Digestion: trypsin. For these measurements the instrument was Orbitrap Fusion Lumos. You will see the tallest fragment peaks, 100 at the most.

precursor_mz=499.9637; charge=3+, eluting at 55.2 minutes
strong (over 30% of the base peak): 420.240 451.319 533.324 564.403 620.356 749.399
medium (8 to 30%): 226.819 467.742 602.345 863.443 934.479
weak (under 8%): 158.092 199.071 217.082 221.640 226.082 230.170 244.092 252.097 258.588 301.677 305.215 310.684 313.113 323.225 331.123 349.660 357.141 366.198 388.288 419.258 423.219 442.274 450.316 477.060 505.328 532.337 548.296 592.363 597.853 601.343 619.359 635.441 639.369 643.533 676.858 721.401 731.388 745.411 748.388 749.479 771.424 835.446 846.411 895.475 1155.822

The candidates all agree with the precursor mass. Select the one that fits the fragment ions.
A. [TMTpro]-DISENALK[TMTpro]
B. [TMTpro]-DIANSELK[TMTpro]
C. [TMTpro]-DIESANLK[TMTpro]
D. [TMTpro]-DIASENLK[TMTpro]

The answer is A. Ion types: b and y; matched: 10 for A, 5 for B, 7 for C and 5 for D.

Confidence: confident, 99%
Peak identities:
199.071  int SE-H2O
217.082  int SE
226.082  int EN-H2O
244.092  int EN
305.215  tag ion
313.113  int SEN-H2O
331.123  int SEN
420.240  b1
451.319  y1
505.328  a2
533.324  b2
564.403  y2
592.363  a3
602.345  b3-H2O
620.356  b3
635.441  y3
721.401  a4
731.388  b4-H2O
749.399  b4
749.479  y4
835.446  a5
846.411  b5-NH3
863.443  b5
934.479  b6